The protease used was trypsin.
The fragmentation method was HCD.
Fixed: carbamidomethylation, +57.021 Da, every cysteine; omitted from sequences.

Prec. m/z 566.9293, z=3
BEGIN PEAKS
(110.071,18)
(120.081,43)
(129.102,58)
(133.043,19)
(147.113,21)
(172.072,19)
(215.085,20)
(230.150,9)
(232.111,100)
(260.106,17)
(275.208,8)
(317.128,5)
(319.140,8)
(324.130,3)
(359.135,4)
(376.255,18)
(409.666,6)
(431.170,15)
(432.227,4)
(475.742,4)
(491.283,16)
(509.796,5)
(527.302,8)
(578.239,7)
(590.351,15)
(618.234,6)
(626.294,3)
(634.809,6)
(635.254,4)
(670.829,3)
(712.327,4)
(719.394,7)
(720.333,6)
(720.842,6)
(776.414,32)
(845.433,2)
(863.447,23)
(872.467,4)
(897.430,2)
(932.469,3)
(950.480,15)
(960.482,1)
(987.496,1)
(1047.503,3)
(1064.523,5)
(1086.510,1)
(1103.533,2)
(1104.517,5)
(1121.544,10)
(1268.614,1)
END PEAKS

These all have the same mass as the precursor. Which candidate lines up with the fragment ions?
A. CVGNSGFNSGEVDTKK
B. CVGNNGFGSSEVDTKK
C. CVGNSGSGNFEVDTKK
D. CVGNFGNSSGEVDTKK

Answer: D, CVGNFGNSSGEVDTKK. In terms of matched b and y ions, the counts are 15 for A, 14 for B, 12 for C and 20 for D.

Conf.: secure, 99%
Peak assignments:
- a2, 232.111
- y1-H2O, 129.102
- immonium F, 120.081
- y7, 776.414
- y8, 863.447
- y1, 147.113
- a1, 133.043
- int(GN), 172.072
- y3, 376.255
- b2, 260.106
- y4, 491.283
- y5, 590.351
- y9, 950.480
- b4, 431.170
- y11, 1121.544
- int(TK), 230.150
- y2, 275.208
- int(GNF), 319.140
- b5, 578.239
- y6, 719.394
- y12 2+, 634.809
- b6-NH3, 618.234
- y10, 1064.523
- b3, 317.128
- y11-NH3, 1104.517
- y9 2+, 475.742
- b6, 635.254
- y8 2+, 432.227
- y12-NH3 2+, 626.294
- y9-H2O, 932.469
- y10-NH3, 1047.503
- y8-H2O, 845.433
- y11-H2O, 1103.533
- y12, 1268.614